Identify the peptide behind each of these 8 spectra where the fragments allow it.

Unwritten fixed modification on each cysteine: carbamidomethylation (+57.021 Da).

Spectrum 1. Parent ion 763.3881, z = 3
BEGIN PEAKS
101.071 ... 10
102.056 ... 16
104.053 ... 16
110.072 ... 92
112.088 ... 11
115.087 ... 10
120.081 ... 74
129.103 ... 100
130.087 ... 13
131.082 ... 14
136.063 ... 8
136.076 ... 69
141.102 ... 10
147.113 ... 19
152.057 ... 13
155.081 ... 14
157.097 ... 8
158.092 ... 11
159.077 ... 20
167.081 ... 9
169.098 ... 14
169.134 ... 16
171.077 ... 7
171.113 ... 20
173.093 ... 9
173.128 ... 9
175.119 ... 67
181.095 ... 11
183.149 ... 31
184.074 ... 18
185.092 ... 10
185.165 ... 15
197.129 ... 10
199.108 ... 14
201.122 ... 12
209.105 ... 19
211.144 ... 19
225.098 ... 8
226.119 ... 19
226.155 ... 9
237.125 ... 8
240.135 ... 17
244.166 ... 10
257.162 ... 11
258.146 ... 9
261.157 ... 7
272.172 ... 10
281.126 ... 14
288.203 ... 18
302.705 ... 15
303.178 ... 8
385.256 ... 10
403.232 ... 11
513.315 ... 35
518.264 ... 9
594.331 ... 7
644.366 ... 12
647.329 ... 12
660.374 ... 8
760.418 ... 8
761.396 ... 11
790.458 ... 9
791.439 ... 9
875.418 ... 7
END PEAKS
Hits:
#1 KPTDELVHDAQS(+79.97)LLQFPIR as its M+1 isotope [doubtful]
Assignments: 101.071 imm. Q, 102.056 imm. E, 110.072 imm. H, 112.088 imm. R-NH3, 120.081 imm. F, 158.092 y1-NH3, 175.119 y1, 226.155 b2, 288.203 y2, 385.256 y3, 518.264 b9²⁺

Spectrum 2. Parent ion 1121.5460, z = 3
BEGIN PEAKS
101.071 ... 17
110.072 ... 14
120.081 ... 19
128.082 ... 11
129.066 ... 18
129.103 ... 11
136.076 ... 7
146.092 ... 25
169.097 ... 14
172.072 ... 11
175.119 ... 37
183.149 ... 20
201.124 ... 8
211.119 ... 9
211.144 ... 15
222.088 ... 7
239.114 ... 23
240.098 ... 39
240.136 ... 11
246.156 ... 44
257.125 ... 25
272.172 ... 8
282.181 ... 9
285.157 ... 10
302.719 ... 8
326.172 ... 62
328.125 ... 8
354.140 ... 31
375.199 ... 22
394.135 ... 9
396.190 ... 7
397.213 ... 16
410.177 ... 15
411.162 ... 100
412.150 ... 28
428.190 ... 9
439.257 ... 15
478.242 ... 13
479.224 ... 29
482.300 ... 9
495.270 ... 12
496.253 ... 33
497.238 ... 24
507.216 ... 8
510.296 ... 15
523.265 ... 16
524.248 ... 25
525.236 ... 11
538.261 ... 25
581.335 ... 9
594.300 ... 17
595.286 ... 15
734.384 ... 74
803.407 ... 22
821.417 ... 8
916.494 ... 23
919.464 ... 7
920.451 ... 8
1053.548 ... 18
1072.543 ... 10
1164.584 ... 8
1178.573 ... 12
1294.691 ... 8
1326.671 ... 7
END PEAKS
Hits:
#1 QQNGIAPLDLAAGSFGVSQDLQHLS(+79.97)PVYEAR as its M+1 isotope [fairly confident]
PTMs: phosphorylation on S25; Theoretical neutral mass: 3360.6140 Da; Matched intensity: 71%; Protein: polynucleotide adenylyltransferase (NCU00538, Q7SDK6); Order taken from the database: N3-G4, I5-S25, P26-V27
Assignments: 101.071 a1, 110.072 imm. H, 120.081 imm. F, 129.066 int. AG, 136.076 imm. Y, 169.097 int. AP, 172.072 int. NG, 175.119 y1, 183.149 int. PL-CO, 211.144 int. PL, 239.114 b2-H2O, 240.098 b2-NH3, 246.156 y2, 257.125 b2, 282.181 int. IAP, 285.157 int. NGI, 326.172 int. PLD, 354.140 b3-NH3, 375.199 y3, 410.177 b4-H2O, 411.162 b4-NH3, 428.190 b4, 439.257 int. PLDL, 510.296 int. PLDLA, 523.265 b5-H2O, 524.248 b5-NH3, 538.261 y4, 594.300 b6-H2O, 595.286 b6-NH3, 734.384 y6, 803.407 y7-H3PO4, 916.494 y8-H3PO4, 919.464 b9-H2O, 920.451 b9-NH3, 1053.548 y9-H3PO4, 1294.691 y11-H3PO4, 1326.671 y25-H3PO4²⁺

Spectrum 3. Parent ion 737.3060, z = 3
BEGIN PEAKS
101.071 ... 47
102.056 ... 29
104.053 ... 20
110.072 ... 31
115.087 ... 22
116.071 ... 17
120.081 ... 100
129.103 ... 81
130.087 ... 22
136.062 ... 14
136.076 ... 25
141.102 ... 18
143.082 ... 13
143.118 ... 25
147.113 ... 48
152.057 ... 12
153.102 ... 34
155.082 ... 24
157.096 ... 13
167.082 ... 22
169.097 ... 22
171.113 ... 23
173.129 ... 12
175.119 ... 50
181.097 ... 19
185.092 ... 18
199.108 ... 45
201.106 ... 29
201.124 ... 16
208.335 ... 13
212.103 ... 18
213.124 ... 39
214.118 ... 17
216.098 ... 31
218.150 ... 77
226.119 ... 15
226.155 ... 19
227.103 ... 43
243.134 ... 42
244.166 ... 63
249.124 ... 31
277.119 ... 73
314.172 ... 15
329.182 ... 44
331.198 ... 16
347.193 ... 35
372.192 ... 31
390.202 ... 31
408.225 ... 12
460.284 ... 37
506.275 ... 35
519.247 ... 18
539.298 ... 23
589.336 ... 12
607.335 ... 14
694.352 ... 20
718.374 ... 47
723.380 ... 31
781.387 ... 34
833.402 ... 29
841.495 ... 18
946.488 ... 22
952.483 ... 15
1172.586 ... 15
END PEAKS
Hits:
#1 TNT(+79.97)PYSPGMGGGPMSSTPFSR as its M+1 isotope [doubtful]
#2 TNTPYS(+79.97)PGMGGGPMSSTPFSR as its M+1 isotope [doubtful]
#3 TNTPY(+79.97)SPGMGGGPMSSTPFSR as its M+1 isotope [doubtful]
Assignments (top candidate): 104.053 imm. M, 120.081 imm. F, 136.076 imm. Y, 175.119 y1, 216.098 b2, 506.275 y4, 694.352 y6, 781.387 y7

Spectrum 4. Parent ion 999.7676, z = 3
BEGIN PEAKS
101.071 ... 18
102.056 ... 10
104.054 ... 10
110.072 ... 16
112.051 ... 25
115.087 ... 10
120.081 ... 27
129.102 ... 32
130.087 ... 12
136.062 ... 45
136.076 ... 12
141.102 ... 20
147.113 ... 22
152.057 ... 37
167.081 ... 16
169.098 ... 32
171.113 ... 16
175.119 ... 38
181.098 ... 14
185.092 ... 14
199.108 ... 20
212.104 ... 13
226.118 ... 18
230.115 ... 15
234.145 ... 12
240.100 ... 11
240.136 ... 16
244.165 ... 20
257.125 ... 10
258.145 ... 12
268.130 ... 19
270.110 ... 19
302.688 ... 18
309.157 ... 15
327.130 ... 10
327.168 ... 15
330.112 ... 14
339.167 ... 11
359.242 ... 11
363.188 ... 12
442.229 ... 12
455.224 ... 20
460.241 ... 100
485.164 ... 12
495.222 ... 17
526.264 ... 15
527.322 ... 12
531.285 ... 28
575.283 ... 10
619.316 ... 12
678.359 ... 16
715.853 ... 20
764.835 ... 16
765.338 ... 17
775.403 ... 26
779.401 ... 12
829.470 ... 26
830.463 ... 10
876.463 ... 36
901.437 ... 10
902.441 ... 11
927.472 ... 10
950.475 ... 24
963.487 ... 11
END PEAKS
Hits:
#1 EGSNDSET(+79.97)PTQQAPAGPGDITSPFAPSEK as its M+2 isotope [tentative]
#2 EGS(+79.97)NDSETPTQQAPAGPGDITSPFAPSEK as its M+2 isotope [doubtful]
#3 EGSNDS(+79.97)ETPTQQAPAGPGDITSPFAPSEK as its M+2 isotope [doubtful]
#4 EGSNDSETPT(+79.97)QQAPAGPGDITSPFAPSEK as its M+2 isotope [doubtful]
Protein: Mucin-7 (NCU02952, Q7SHF2)
Assignments (top candidate): 101.071 imm. Q, 102.056 a1, 120.081 imm. F, 129.102 y1-H2O, 130.087 y1-NH3, 147.113 y1, 212.104 int. GPG, 226.118 int. PAG, 240.136 int. APA, 258.145 y2-H2O, 270.110 int. PGD, 309.157 int. PTQ-H2O, 327.130 int. GPGD, 327.168 int. PTQ, 363.188 y3, 442.229 y4-H2O, 455.224 int. PTQQ, 460.241 y4, 485.164 b5-H2O, 495.222 int. PAGPGD, 526.264 int. PTQQA, 531.285 y5, 678.359 y6, 775.403 y7, 963.487 y9

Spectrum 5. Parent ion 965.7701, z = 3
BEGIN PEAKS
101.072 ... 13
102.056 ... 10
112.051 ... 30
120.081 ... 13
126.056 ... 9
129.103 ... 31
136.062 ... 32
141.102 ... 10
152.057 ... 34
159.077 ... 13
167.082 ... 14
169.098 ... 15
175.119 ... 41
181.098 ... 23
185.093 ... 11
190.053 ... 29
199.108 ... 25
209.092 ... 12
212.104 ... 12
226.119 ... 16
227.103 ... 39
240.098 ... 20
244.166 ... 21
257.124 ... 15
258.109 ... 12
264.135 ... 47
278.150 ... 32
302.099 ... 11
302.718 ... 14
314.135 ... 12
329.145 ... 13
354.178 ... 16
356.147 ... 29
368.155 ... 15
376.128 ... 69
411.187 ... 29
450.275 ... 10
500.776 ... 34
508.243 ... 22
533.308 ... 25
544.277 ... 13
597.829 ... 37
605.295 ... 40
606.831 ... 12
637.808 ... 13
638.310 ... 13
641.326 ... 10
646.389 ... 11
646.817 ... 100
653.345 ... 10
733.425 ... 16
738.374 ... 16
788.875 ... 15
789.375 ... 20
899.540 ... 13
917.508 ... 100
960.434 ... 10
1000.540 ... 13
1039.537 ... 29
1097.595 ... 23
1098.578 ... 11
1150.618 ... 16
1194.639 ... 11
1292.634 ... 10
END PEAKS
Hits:
#1 SSTAKS(+79.97)PPPPTDPEEPPT(+79.97)PSSIGTSIR as its M+2 isotope [tentative]
#2 S(+79.97)STAKSPPPPTDPEEPPT(+79.97)PSSIGTSIR as its M+2 isotope [doubtful]
#3 SS(+79.97)TAKSPPPPTDPEEPPT(+79.97)PSSIGTSIR as its M+2 isotope [doubtful]
#4 SST(+79.97)AKSPPPPTDPEEPPT(+79.97)PSSIGTSIR as its M+2 isotope [doubtful]
Protein: Serine/threonine protein kinase (stk-46, V5IPB8)
Assignments (top candidate): 102.056 imm. E, 175.119 y1, 258.109 b3-H2O, 314.135 int. PTD, 329.145 b4-H2O, 356.147 int. PEE, 376.128 int. PPT(+79.97), 411.187 int. PPTD, 500.776 y10-H3PO4²⁺, 508.243 int. PPPTD, 533.308 y5, 544.277 b6-H3PO4, 597.829 y12-H3PO4²⁺, 605.295 int. PPPPTD, 637.808 y12-H2O²⁺, 638.310 y12-NH3²⁺, 641.326 b7-H3PO4, 646.389 y6, 646.817 y12²⁺, 733.425 y7, 738.374 b8-H3PO4, 917.508 y9, 1000.540 y10-H3PO4, 1097.595 y11-H3PO4, 1194.639 y12-H3PO4, 1292.634 y12

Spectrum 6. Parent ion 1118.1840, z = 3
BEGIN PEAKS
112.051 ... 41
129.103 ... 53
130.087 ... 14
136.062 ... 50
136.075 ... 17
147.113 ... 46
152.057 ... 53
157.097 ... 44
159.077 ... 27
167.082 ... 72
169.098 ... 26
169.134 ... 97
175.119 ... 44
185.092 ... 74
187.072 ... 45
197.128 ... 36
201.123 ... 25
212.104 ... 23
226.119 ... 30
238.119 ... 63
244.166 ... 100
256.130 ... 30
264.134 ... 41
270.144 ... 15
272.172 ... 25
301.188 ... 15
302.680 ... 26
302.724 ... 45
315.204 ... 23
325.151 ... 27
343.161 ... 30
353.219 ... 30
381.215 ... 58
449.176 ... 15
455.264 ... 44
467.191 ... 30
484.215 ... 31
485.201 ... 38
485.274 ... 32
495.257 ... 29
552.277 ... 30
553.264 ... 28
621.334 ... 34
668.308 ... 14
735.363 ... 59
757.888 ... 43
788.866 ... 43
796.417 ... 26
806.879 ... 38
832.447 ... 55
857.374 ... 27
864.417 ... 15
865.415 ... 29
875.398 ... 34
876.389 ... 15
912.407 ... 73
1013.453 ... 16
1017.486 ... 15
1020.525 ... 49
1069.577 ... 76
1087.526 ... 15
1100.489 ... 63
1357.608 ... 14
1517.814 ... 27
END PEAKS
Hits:
#1 LSSAAGEMQPN(+0.98)GSGAPSPVPSASGLSTPTS(+79.97)TTTPK as its M+1 isotope [tentative]
#2 LSSAAGEMQPNGSGAPSPVPSASGLSTPTSTTT(+79.97)PK as its M+2 isotope [doubtful]
#3 LSSAAGEMQPNGSGAPSPVPSASGLSTPTST(+79.97)TTPK as its M+2 isotope [doubtful]
#4 LSSAAGEMQPNGSGAPSPVPSASGLSTPTSTT(+79.97)TPK as its M+2 isotope [doubtful]
Assignments (top candidate): 129.103 y1-H2O, 130.087 y1-NH3, 147.113 y1, 201.123 b2, 226.119 int. GAP, 238.119 int. APS-H2O, 244.166 y2, 256.130 int. APS, 270.144 b3-H2O, 343.161 int. PSAS, 381.215 int. PSPV, 485.201 int. PN(+0.98)GSGA, 757.888 y16-H3PO4²⁺, 806.879 y16²⁺, 857.374 b9-H2O, 875.398 b9, 912.407 y8, 1013.453 y9, 1100.489 y10

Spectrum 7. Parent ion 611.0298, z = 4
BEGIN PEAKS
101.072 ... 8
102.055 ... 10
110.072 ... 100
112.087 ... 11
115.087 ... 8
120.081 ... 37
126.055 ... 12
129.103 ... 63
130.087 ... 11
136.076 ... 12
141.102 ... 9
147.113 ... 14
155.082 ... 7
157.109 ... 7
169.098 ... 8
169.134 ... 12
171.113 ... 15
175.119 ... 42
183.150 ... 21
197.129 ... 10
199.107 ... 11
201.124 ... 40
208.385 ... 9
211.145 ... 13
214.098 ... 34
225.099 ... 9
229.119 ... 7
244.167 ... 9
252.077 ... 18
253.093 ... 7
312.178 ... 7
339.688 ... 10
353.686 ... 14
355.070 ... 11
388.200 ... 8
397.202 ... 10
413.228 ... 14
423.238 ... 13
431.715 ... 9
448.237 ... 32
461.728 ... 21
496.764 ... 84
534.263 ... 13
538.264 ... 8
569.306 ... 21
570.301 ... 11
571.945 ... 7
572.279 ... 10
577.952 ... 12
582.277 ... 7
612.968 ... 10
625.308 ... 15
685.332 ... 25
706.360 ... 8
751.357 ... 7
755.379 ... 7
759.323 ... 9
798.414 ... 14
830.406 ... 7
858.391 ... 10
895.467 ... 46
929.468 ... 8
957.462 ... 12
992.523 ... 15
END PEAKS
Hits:
#1 AREESEGVVHS(+79.97)VGTPGPHSGSAGR as its M+1 isotope [tentative]
#2 AREESEGVVHSVGT(+79.97)PGPHSGSAGR as its M+1 isotope [doubtful]
Assignments (top candidate): 102.055 imm. E, 110.072 imm. H, 112.087 imm. R-NH3, 157.109 y1-H2O, 175.119 y1, 461.728 y10²⁺, 534.263 y6, 582.277 b11-H3PO4²⁺, 759.323 b7, 858.391 b8, 929.468 a9, 957.462 b9

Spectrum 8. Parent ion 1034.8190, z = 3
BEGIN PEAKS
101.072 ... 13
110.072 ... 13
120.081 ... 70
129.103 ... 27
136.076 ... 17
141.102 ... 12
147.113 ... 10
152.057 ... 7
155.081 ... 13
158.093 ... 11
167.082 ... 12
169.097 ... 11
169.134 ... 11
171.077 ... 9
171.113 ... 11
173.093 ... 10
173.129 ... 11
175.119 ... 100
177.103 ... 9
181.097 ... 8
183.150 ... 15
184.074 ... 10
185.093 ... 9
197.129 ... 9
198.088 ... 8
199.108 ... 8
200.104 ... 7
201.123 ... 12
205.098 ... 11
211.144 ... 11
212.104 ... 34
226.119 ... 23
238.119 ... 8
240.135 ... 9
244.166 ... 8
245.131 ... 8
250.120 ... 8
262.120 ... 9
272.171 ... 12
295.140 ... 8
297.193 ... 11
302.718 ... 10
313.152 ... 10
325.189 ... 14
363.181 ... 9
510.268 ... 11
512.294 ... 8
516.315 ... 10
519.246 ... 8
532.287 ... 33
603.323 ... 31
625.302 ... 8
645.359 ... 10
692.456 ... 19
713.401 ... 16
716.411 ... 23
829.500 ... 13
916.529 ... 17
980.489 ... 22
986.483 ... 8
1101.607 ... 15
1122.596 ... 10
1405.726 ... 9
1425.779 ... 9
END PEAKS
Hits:
#1 GFGFNYSTYSS(+79.97)PVSTPGGLGQSLLAGSVNR as its M+2 isotope [doubtful]
#2 GFGFNYS(+79.97)TYSSPVSTPGGLGQSLLAGSVNR as its M+2 isotope [doubtful]
#3 GFGFNY(+79.97)STYSSPVSTPGGLGQSLLAGSVNR as its M+2 isotope [doubtful]
#4 GFGFNYSTYSSPVST(+79.97)PGGLGQSLLAGSVNR as its M+2 isotope [doubtful]
Assignments (top candidate): 101.072 imm. Q, 120.081 imm. F, 136.076 imm. Y, 155.081 int. PG, 158.093 y1-NH3, 169.134 int. PV-CO, 171.113 int. GL, 173.129 int. SL-CO, 175.119 y1, 177.103 a2, 181.097 int. TP-H2O, 197.129 int. PV, 199.108 int. TP, 201.123 int. SL, 205.098 b2, 212.104 int. PGG, 262.120 b3, 313.152 int. TPGG, 325.189 int. PGGL, 510.268 int. PGGLGQ, 532.287 y5, 603.323 y6, 713.401 y15²⁺, 716.411 y7, 829.500 y8, 916.529 y9, 980.489 y20-NH3²⁺, 1101.607 y11, 1425.779 y15

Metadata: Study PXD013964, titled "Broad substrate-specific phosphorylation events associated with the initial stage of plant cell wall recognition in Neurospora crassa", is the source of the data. The biological source of the sample is Neurospora crassa. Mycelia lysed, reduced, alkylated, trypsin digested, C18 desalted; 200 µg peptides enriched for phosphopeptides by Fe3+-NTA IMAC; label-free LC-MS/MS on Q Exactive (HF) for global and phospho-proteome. The protease used was trypsin.